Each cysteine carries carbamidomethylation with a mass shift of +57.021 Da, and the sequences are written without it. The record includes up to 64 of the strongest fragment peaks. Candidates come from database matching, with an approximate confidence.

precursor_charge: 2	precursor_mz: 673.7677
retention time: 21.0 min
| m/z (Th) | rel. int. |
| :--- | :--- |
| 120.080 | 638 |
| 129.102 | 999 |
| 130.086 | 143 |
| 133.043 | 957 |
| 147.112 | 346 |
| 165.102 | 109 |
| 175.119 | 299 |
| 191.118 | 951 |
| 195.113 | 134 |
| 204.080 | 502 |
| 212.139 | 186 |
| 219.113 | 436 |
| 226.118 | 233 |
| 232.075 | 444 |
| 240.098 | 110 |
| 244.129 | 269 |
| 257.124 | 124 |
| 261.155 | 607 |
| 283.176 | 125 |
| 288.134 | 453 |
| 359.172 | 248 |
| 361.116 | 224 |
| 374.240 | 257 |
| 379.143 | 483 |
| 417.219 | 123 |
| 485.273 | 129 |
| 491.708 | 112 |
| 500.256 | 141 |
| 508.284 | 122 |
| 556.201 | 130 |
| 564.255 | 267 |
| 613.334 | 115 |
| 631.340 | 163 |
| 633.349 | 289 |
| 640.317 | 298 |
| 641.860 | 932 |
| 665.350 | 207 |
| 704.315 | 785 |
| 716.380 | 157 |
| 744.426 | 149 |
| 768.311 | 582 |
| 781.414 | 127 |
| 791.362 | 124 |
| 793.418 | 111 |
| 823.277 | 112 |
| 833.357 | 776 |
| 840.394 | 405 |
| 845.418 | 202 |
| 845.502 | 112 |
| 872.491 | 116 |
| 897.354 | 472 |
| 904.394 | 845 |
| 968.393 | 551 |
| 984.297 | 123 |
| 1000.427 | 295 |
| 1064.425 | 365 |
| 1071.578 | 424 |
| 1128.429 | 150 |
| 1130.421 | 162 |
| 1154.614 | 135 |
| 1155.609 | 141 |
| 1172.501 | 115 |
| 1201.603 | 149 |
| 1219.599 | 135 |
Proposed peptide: AFCAEGM(ox)M(ox)NQR
Est. probability: 0.99
Modifications: oxidation on M7 and oxidation on M8; Formula: C52H83N17O19S3; Monoisotopic mass: 1345.5213 Da; Mass error: -0.4 ppm; Precursor neutral mass: 1345.521 Da; Residues the ladder does not order: A1-F2, G6-M7, N9-Q10
Ions assigned: 120.08 [immonium F]; 133.04 [immonium C(cam)]; 175.12 [y1]; 191.12 [a2]; 219.11 [b2]; 361.12 [internal-CAE]; 379.14 [b3]; 417.22 [y3]; 500.26 [y4-CH4SO]; 556.20 [y9-NH3++]; 564.26 [y4]; 704.32 [y6-CH4SO]; 768.31 [y6]; 833.36 [y7-CH4SO]; 897.35 [y7]; 904.39 [y8-CH4SO]; 968.39 [y8]; 1064.43 [y9-CH4SO]; 1128.43 [y9]
Further peaks fit a co-eluting peptide: KM(ox)AQQIEQLNK (2+), giving 147.11 [y1]; 261.16 [y2]; 374.24 [y3]; 631.34 [y5]; 716.38 [b6]; 744.43 [y6]; 845.42 [b7]; 1071.58 [y9]

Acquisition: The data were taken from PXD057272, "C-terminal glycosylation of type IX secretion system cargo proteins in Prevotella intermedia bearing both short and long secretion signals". This sample is of Prevotella intermedia ATCC 25611 = DSM 20706 origin. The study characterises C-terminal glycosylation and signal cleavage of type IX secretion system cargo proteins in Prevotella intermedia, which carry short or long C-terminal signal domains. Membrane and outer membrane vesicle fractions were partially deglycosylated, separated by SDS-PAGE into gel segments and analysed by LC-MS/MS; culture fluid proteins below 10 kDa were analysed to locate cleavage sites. The sample: strain: ATCC 25611; medium: brain-heart infusion and tryptic soy broth with hemin, vitamin K and cysteine; time: 24 h growth. Protein cleavage by trypsin. Instrument used: Orbitrap Fusion Lumos.